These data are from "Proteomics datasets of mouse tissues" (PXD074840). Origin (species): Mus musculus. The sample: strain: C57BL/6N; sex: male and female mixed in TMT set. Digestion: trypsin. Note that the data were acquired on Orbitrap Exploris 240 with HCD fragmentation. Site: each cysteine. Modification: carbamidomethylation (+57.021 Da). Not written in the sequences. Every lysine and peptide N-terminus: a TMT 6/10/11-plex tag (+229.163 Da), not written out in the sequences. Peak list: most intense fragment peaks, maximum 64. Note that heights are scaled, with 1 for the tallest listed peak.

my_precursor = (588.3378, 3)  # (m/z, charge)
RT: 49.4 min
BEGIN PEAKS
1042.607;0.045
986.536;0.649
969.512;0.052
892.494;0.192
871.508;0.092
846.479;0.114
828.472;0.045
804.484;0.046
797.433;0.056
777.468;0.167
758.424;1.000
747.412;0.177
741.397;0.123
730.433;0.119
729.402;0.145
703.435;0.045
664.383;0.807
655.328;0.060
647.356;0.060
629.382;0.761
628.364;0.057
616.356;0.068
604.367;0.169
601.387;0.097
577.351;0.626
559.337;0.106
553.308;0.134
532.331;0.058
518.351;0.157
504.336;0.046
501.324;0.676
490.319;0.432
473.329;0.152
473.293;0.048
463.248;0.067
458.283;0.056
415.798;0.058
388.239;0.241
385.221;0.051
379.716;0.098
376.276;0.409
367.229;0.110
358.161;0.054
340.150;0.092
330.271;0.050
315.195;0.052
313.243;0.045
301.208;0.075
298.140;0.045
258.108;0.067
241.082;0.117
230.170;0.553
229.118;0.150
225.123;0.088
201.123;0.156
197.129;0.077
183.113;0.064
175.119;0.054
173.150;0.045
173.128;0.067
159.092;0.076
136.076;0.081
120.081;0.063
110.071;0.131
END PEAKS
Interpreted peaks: 376.276 y1 +K, 490.319 y2 +N, 577.351 y3 +S, 664.383 y4 +S, 777.468 y5 +L, 892.494 y6 +D, 301.208 b1 +A, 388.239 b2 +S, 501.324 b3 +L, 629.382 b4 +Q, 758.424 b5 +E, 871.508 b6 +L, 986.536 b7 +D, 473.293 y2-NH3, 559.337 y3-H2O, 647.356 y4-NH3, 741.397 b5-NH3, 969.512 b7-NH3, 473.329 a3, 601.387 a4, 730.433 a5, 173.128 int(SL-CO), 183.113 int(SL-H2O), 201.123 int(SL), 229.118 int(LD), 258.108 int(QE), 340.150 int(ELD-H2O), 358.161 int(ELD), 230.170 tag ion
Likeliest peptide: ASLQELDLSSNK
Estimated probability: 99%
Formula: C70[13C]8H133N17[15N]2O26
Calculated monoisotopic mass: 1761.9878 Da
Precursor error: +2.1 ppm
Share of listed intensity explained: 74%
Protein match: Ribonuclease inhibitor (Rnh1, Q91VI7)
Location: 222-233
Species: Mus musculus
Precursor neutral mass: 1761.992 Da